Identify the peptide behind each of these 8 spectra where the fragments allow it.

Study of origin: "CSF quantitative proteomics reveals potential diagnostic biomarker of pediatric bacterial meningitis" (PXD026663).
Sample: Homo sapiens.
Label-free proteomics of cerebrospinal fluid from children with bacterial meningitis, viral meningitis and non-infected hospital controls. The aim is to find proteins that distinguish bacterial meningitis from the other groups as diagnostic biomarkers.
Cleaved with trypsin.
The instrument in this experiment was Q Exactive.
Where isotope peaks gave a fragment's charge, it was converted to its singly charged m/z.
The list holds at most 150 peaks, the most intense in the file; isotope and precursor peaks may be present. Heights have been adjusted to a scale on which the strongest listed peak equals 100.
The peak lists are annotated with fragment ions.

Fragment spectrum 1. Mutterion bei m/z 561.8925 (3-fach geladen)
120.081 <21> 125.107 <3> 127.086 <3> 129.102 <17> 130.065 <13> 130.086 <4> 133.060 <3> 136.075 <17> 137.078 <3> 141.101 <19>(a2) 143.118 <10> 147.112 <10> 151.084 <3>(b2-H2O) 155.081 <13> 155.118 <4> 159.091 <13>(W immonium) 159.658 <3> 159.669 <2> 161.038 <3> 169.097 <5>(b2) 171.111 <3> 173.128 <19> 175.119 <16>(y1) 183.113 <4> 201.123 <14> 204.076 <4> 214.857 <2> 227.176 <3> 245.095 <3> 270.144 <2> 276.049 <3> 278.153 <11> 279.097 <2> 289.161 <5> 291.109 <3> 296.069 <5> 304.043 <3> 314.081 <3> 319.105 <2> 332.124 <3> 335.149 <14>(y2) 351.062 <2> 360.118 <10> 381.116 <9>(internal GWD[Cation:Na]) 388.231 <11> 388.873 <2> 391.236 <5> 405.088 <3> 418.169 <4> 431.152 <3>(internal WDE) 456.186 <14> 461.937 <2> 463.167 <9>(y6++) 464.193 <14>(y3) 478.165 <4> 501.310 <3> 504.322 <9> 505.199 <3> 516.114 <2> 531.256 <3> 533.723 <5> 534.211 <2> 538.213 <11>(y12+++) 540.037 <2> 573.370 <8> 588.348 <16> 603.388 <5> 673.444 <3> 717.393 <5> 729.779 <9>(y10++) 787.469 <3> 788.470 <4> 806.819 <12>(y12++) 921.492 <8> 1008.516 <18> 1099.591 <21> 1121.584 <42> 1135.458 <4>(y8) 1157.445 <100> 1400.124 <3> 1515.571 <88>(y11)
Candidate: APGWDPLC[Carbamidomethyl]WDEC[Carbamidomethyl]R + a sodium ion in place of a proton (+21.982 Da) (site open) (confidence 90%)
Source protein: IgGFc-binding protein (FCGBP, Q9Y6R7)
Protein's organism: Homo sapiens

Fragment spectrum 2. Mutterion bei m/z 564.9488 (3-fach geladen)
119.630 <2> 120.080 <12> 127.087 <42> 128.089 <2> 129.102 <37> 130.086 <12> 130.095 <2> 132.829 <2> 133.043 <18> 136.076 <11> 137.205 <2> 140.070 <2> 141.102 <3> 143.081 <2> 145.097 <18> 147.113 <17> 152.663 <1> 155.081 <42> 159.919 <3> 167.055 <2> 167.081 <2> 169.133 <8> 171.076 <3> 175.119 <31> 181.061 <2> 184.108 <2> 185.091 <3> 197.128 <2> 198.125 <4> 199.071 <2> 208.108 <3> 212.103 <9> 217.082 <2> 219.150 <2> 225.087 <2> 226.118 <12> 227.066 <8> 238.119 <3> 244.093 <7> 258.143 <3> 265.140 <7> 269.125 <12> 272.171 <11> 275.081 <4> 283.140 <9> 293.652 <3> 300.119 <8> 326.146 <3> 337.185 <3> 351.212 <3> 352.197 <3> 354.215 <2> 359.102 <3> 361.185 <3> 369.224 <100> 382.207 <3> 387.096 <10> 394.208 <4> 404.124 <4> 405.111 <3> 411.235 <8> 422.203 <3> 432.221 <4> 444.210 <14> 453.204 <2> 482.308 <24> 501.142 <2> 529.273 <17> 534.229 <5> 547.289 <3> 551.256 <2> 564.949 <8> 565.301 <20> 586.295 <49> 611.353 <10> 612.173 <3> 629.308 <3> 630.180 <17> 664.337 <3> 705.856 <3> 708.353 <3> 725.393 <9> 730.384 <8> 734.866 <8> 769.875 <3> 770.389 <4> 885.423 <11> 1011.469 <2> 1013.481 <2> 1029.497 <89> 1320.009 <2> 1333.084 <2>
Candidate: unknown

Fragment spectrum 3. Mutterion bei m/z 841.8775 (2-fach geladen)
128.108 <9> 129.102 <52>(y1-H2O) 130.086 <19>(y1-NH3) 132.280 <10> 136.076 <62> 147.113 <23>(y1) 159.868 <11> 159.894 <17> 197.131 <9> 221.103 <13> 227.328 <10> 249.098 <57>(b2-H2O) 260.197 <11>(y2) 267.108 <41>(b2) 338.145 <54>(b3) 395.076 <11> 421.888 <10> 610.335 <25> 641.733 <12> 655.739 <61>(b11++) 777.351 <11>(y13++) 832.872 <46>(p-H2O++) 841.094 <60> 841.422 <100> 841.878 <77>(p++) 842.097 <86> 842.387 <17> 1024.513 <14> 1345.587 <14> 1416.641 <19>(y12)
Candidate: EHAVEGDC[Carbamidomethyl]DFQLLK and a sodium ion in place of a proton (+21.982 Da), position not fixed by the fragments (confidence 40%)

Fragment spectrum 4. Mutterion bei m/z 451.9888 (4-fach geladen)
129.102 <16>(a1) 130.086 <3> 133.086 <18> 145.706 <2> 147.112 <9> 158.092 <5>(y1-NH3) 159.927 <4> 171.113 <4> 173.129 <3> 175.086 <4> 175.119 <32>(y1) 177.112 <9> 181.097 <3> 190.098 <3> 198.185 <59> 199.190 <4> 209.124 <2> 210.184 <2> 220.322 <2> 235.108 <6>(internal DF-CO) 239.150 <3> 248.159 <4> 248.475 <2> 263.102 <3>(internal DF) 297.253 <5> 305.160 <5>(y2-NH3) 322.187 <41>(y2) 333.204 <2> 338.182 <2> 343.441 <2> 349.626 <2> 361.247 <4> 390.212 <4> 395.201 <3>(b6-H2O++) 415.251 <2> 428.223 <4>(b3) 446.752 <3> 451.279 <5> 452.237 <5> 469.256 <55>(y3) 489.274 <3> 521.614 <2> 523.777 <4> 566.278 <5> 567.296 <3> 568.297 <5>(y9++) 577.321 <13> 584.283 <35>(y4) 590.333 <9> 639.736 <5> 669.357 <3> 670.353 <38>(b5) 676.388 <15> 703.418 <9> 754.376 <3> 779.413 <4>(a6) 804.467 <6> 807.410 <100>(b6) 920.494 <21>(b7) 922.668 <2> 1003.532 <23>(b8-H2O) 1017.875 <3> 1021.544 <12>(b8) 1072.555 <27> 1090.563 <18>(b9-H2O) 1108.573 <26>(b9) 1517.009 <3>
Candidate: [Carbamidomethyl]-VRDIEHLTSLDFFR (confidence 65%); VRD[Carbamidomethyl]IEHLTSLDFFR (confidence 5%)
Too few site-determining ions to place the modification firmly.

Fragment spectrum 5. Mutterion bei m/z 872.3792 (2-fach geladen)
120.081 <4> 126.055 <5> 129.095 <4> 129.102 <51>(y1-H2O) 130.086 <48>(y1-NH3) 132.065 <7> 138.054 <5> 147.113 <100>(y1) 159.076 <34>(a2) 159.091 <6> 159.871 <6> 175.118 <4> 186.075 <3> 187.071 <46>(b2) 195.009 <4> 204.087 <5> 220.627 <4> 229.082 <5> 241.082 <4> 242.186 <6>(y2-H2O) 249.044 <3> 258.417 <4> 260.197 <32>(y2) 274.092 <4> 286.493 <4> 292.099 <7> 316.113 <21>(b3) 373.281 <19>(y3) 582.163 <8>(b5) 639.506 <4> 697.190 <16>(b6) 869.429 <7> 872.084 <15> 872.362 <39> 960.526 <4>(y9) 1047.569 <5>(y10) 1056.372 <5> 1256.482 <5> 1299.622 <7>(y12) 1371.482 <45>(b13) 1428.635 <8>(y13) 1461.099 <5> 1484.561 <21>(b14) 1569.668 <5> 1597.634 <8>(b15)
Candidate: DAEEDDSLANSSDLLK with a sodium ion in place of a proton (+21.982 Da) (unlocalised) (confidence 90%)
Source protein: Proenkephalin-A (PENK, P01210)
Protein's organism: Homo sapiens

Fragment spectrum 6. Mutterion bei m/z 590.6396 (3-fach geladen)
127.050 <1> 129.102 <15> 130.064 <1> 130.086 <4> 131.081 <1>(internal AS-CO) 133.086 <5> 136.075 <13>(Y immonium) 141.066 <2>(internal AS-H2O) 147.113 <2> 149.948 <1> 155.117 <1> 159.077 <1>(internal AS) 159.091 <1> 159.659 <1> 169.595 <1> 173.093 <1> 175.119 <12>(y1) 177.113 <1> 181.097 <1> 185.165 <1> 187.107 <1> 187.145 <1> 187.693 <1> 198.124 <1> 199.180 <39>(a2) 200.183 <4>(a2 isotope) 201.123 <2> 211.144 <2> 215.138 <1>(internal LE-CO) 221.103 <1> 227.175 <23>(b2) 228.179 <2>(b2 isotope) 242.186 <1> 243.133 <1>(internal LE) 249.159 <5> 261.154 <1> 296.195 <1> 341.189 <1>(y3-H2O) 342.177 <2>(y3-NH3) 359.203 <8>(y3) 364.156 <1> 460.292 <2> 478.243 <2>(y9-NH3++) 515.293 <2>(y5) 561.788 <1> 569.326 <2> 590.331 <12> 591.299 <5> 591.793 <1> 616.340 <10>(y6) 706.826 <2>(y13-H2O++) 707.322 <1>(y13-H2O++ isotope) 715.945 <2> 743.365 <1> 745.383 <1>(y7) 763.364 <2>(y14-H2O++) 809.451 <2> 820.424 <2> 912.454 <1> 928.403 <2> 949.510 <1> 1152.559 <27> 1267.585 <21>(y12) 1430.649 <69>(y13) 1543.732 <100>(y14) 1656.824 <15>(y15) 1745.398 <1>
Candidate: LLIYDASNLETGVPSR with a sodium ion in place of a proton (+21.982 Da) (unlocalised) (confidence 90%)
Source protein: Immunoglobulin kappa variable 1-33 (IGKV1-33, P01594)
Protein's organism: Homo sapiens

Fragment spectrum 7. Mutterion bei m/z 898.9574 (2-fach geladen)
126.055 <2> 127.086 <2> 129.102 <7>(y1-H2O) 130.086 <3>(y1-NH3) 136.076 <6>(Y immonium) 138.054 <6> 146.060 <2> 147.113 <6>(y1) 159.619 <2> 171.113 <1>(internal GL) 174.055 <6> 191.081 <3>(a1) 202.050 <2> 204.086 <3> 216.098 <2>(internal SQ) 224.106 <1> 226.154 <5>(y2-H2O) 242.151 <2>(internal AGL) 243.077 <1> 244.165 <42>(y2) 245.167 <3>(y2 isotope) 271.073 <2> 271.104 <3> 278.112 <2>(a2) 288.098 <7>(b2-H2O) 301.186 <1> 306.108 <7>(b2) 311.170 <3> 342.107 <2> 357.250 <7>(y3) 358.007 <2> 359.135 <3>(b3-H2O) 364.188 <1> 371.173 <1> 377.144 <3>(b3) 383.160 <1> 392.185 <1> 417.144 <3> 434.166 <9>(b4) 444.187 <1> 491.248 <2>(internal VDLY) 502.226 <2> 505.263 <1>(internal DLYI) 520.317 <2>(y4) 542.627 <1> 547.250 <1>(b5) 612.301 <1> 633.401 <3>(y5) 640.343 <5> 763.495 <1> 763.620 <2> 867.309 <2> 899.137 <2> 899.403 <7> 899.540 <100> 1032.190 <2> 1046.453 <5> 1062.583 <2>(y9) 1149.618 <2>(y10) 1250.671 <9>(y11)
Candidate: W[Dioxidation]SAGLTSSQVDLYIPK (confidence 90%)
Precursor error: +0.6 ppm
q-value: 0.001
Source protein: Corticosteroid-binding globulin (SERPINA6, P08185)
Protein's organism: Homo sapiens

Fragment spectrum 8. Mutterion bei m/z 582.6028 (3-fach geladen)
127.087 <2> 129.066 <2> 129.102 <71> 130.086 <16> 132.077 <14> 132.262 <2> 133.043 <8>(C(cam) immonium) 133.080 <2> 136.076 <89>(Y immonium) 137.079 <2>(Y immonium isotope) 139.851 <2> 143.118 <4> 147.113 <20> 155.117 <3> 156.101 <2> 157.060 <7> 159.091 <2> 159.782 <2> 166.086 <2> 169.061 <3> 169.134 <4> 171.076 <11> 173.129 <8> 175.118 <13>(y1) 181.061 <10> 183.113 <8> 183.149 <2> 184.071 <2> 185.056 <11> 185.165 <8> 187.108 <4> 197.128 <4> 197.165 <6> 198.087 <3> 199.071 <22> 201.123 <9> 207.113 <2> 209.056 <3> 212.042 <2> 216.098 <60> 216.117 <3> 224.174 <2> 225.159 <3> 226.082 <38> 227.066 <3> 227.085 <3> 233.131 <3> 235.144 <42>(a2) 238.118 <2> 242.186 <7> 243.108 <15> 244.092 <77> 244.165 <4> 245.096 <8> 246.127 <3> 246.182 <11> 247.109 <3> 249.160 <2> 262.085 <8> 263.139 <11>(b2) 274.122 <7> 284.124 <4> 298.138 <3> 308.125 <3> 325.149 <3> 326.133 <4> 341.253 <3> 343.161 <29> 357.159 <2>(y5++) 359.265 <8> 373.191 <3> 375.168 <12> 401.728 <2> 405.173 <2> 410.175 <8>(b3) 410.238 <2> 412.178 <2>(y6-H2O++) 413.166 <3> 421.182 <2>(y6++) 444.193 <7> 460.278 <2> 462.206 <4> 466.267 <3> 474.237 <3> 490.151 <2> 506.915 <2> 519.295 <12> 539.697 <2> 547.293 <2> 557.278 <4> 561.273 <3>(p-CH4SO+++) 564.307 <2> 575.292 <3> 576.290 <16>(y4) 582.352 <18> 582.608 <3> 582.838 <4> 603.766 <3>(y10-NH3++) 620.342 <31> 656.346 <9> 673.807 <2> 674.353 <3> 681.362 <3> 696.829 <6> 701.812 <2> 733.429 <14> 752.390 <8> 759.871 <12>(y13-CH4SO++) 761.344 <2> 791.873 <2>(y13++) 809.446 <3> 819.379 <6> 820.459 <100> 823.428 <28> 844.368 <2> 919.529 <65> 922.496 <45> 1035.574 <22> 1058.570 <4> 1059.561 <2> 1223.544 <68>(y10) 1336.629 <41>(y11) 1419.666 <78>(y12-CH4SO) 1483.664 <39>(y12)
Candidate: YVM[Oxidation]LPVADQDQC[Carbamidomethyl]IR with a sodium ion in place of a proton (+21.982 Da); the site is not settled (confidence 90%)
Source protein: Haptoglobin (HP, P00738)
Protein's organism: Homo sapiens